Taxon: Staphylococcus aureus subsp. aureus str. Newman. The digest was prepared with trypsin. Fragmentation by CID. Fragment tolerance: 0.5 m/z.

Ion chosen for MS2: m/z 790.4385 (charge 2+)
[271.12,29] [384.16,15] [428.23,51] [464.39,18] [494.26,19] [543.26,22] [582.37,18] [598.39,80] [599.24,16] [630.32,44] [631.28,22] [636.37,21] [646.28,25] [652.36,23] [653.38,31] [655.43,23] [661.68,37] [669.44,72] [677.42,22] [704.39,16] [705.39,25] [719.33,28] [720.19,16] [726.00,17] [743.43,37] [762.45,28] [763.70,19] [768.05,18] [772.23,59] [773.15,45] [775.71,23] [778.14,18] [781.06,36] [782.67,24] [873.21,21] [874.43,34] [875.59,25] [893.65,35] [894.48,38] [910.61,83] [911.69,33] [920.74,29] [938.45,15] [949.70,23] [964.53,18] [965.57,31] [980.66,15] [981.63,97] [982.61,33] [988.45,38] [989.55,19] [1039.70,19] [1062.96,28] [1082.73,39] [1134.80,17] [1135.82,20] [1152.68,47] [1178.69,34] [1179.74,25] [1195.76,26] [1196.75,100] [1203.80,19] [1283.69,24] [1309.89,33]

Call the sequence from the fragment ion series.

A precursor at m/z 790.4385 with charge 2+ means a neutral mass of 1578.862 Da.

y ladder, read from the C-terminal end, beginning with water plus a proton (19.018):
y? 428.23: +409.21 = a gap, not read here
y? 598.39: +170.16 = possibly A + V, or G + L/I (order not shown)
y? 669.44: +71.05 = A
y? 782.67: +113.23 = L/I
y? 910.61: +127.94 = K/Q
y? 981.63: +71.02 = A
y? 1082.73: +101.10 = T
y? 1196.75: +114.02 = N
y? 1309.89: +113.14 = L/I
Mass difference, last y ion to MH+: 269.98 = possibly N + R (order not shown)

b series read N-terminus first; origin at a proton (1.007):
b? 271.12: +270.11 = possibly N + R (order not shown)
b? 384.16: +113.04 = L/I
b? 1039.70: +655.54 = a gap, not read here
b? 1152.68: +112.98 = L/I
b? 1283.69: +131.01 = M
Subtracting water and the last b ion from MH+: 278.17 = possibly D + Y, or F + M, or M + M(+15.99) (order not shown)

Joining the ladders at b 1039.70 and y 598.39: 57.21 = G

Partial sequence: [270.11 Da]LNTA(K/Q)LAGLM[278.17 Da]. Any L could be I.

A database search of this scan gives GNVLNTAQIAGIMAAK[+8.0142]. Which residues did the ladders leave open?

GNV accounts for the 270.11 gap (calc. 270.133).
AAK[+8.0142] accounts for the 278.17 gap (calc. 278.183).
The peptide's calculated mass is 1578.864 Da.

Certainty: 99%
Fragment annotation:
ion	m/z
y12	1196.75
y10	981.63
y9	910.61
y6	598.39
y7	669.44
y4	428.23
b12	1152.68
y11	1082.73
y13	1309.89
y9+i	911.69
b10-NH3	965.57
b7-NH3	653.38
b3	271.12
b13	1283.69
y8	782.67
b7-H2O or y7-NH3	652.36
y13^2	655.43
b11	1039.70
b10-H2O or y10-NH3	964.53
b6-NH3	582.37
b12-H2O	1134.80
y6+i	599.24
b4	384.16